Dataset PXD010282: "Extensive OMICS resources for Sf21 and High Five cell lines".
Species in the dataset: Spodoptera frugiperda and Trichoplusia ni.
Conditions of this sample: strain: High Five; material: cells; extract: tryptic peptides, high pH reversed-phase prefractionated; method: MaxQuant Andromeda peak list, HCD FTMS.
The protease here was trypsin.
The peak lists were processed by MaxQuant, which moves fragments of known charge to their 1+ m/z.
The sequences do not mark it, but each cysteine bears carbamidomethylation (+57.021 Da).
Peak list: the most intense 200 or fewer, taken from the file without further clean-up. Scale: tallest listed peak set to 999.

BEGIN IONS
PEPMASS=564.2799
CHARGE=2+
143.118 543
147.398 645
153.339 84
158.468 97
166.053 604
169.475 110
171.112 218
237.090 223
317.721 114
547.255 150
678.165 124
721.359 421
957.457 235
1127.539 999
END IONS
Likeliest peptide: AVEVQHGVAAM(ox) (80%) or something else (20%)
Neutral mass: 1126.545 Da
Peak annotations: {"143.118": "a2", "166.053": "y1", "171.112": "b2", "237.090": "y2", "721.359": "b7", "957.457": "y9"}